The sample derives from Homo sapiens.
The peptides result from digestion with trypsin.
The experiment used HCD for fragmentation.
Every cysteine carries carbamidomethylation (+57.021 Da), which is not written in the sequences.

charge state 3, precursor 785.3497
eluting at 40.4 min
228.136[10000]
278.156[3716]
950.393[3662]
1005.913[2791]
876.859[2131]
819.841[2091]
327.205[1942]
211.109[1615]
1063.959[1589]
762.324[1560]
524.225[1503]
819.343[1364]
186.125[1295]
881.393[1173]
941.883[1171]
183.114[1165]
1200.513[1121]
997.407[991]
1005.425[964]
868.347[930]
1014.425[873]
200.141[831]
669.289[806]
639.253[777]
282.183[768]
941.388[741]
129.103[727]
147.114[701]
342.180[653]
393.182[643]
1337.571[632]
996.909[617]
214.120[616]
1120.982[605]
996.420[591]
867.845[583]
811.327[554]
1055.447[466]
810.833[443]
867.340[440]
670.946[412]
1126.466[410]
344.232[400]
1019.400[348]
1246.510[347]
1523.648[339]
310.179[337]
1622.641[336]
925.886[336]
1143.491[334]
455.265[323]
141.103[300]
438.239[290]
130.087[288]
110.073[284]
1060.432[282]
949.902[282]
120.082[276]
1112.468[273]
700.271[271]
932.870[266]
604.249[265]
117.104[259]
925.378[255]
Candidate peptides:
#1 INVQFNN[Deamidated]GEHGFDNKDMDMK: more likely than not, 75%
#2 INVQFN[Deamidated]NGEHGFDNKDMDMK: less likely, 25%
Species: Homo sapiens
Neutral mass: 2353.027 Da
Fragment ions (best match): 110.073 Imm-H; 120.082 Imm-F; 129.103 y1-18; 130.087 y1-17; 147.114 y1; 186.125 internal NV-28; 200.141 a2; 211.109 b2-17; 214.120 internal NV; 228.136 b2; 278.156 y2; 310.179 b3-17; 327.205 b3; 342.180 internal NVQ; 393.182 y3; 438.239 b4-17; 455.265 b4; 524.225 y4; 639.253 y5; 669.289 y11(2+); 762.324 y13(2+); 810.833 y14-18(2+); 811.327 y14-17(2+); 819.841 y14(2+); 867.845 y15-18(2+); 868.347 y15-17(2+); 876.859 y15(2+); 881.393 y7; 941.388 y16-18(2+); 941.883 y16-17(2+); 950.393 y16(2+); 996.420 y8; 1005.425 y17-18(2+); 1005.913 y17-17(2+); 1014.425 y17(2+); 1055.447 y18-17(2+); 1063.959 y18(2+); 1112.468 y19-17(2+); 1120.982 y19(2+); 1126.466 y9-17; 1143.491 y9; 1200.513 y10; 1337.571 y11; 1523.648 y13